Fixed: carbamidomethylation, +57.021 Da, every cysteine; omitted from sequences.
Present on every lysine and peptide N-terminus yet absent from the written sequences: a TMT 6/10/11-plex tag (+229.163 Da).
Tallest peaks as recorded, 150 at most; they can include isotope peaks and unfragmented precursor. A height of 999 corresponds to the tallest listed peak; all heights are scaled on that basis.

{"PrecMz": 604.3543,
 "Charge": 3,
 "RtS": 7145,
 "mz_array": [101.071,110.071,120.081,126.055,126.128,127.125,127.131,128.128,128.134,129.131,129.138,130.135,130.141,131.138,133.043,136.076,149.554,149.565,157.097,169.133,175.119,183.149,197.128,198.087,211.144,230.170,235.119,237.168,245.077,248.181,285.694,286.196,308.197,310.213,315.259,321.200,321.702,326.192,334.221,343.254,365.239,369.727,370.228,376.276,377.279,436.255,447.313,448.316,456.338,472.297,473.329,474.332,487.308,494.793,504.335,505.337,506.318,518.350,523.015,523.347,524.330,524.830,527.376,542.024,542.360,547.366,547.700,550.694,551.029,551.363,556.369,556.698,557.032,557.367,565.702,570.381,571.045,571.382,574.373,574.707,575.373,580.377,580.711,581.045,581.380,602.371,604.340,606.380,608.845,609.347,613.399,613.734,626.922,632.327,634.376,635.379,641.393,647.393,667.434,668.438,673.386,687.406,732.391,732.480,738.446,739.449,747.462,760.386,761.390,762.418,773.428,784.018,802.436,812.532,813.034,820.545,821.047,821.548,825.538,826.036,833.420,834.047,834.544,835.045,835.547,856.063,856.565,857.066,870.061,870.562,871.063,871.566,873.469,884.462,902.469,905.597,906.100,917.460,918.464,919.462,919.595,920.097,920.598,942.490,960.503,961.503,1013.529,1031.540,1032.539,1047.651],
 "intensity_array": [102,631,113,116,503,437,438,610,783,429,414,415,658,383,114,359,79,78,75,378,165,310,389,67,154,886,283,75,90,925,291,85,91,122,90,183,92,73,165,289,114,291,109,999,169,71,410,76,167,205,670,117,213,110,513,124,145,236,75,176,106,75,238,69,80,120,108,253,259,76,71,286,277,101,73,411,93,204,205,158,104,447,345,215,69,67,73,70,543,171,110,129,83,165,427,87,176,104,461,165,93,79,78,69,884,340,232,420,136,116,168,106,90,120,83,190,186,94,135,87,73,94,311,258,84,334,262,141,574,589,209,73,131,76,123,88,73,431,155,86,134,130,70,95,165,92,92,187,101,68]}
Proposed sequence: LECQISAIPPPK (99%)
Mods: only the fixed ones
Theoretical neutral mass: 1810.0428 Da
Precursor error: -1.0 ppm
Matched intensity: 37%
Bonds covered: 11 of 11
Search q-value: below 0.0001
Residues the ladder does not order: none
Peak labels: y1 (376.28) | intact tag (230.17) | reporter ion (128.13) | y2 (473.33) | reporter ion (130.14) | reporter ion (128.13) | reporter ion (126.13) | y4 (667.43) | reporter ion (127.13) | reporter ion (127.13) | reporter ion (129.13) | b4 (760.39) | reporter ion (130.14) | reporter ion (129.14) | y3 (570.38) | reporter ion (131.14) | y3^2+ (285.69) | b1 (343.25) | b2 (472.30) | y3 13C (571.38) | b7 (1031.54) | y1 13C (377.28) | b3 (632.33) | y4 13C (668.44) | y4^2+ (334.22) | b6 (960.50) | b4 13C (761.39) | b5 (873.47) | y2 13C (474.33) | imm. C(cam) (133.04) | imm. Q (101.07) | b7 13C (1032.54) | b6-H2O (942.49) | b7-H2O (1013.53) | b6 13C (961.50) | int IPP (308.20) | a1 (315.26) | y3^2+ 13C (286.20) | a4 (732.39) | y2^2+ (237.17)

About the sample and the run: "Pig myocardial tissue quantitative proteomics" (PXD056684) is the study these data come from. The specimen is from Sus scrofa domesticus. Sample details: strain: Large White; material: myocardial tissue. Digested with trypsin. Instrument: Orbitrap Fusion; fragmentation: HCD.